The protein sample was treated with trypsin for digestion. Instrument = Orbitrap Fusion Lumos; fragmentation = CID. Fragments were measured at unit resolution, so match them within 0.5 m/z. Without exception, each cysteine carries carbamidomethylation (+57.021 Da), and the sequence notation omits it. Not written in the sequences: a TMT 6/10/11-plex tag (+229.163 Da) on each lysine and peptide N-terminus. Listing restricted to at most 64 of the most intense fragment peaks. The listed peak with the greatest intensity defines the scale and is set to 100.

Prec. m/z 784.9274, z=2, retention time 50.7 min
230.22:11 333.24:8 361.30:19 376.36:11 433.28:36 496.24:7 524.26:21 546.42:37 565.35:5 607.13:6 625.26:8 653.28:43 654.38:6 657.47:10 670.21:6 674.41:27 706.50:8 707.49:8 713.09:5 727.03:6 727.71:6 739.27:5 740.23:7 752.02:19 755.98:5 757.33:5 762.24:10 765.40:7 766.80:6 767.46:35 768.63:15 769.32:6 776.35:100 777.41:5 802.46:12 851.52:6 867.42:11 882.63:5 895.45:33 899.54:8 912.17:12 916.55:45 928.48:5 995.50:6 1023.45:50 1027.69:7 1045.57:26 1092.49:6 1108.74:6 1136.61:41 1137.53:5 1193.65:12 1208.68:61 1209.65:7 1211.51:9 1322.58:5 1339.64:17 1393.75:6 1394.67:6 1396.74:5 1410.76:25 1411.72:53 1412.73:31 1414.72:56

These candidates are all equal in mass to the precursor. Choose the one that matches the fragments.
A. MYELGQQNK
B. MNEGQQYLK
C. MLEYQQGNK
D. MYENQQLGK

Select D (MYENQQLGK).

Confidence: 0.99
Peaks accounted for: 333.24 [a_1], 361.30 [b_1], 376.36 [y_1], 433.28 [y_2], 496.24 [a_2], 524.26 [b_2], 546.42 [y_3], 625.26 [a_3], 653.28 [b_3], 654.38 [b_3 isotope], 657.47 [y_4-NH3], 674.41 [y_4], 767.46 [b_4], 768.63 [b_4 isotope], 776.35 [precursor-H2O^2+], 802.46 [y_5], 867.42 [a_5], 895.45 [b_5], 899.54 [y_6-NH3], 916.55 [y_6], 995.50 [a_6], 1023.45 [b_6], 1027.69 [y_7-H2O], 1045.57 [y_7], 1136.61 [b_7], 1137.53 [b_7 isotope], 1193.65 [b_8], 1208.68 [y_8], 1209.65 [y_8 isotope]